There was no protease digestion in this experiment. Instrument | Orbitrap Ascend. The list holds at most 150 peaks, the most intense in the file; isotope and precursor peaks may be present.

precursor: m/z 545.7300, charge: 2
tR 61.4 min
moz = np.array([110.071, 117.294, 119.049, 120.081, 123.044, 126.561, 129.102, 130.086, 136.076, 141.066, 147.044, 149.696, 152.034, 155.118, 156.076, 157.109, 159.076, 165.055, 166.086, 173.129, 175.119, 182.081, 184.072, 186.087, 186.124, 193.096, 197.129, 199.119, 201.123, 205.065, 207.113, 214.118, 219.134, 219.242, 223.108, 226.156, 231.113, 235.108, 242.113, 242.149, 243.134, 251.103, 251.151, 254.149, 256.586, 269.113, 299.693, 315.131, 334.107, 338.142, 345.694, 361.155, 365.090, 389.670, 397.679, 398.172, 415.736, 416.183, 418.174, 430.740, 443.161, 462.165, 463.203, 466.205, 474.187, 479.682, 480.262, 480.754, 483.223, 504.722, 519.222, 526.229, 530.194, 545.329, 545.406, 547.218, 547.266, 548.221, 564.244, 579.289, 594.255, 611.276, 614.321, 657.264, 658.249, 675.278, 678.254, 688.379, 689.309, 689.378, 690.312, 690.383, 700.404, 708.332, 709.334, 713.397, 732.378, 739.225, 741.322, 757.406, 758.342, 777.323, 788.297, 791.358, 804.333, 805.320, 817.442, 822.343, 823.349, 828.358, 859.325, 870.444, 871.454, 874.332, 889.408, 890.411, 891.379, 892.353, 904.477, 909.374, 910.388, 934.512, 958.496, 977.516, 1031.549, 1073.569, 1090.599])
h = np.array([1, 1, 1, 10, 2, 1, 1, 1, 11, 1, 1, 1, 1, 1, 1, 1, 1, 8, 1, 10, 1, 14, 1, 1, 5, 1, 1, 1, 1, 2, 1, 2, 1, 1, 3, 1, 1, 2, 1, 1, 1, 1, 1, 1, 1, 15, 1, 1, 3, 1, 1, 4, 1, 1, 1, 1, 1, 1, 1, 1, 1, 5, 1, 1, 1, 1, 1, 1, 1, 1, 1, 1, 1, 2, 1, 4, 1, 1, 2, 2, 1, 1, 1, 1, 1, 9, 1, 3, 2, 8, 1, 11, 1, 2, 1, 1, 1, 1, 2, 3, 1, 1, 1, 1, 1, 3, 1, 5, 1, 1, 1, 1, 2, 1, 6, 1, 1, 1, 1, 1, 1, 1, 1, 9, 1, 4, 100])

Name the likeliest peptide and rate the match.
{"NVM(ox)GEQFSY": "near certain, 99%"}

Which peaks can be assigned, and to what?
182.081 y1; 269.113 y2; 416.183 y3; 214.118 b2; 361.155 b3; 418.174 b4; 675.278 b6; 822.343 b7; 909.374 b8; 251.103 y2-H2O; 398.172 y3-H2O; 526.229 y4-H2O; 859.325 y7-H2O; 483.223 b5-CH4SO; 530.194 b5-NH3; 611.276 b6-CH4SO; 657.264 b6-H2O; 658.249 b6-NH3; 758.342 b7-CH4SO; 804.333 b7-H2O; 805.320 b7-NH3; 892.353 b8-NH3; 186.124 a2; 315.131 internal-GEQ; 334.107 internal-M(ox)GE; 462.165 internal-M(ox)GEQ; 120.081 imm(F); 136.076 imm(Y); 823.349 b7 iso1

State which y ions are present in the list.
y1, y2 and y3.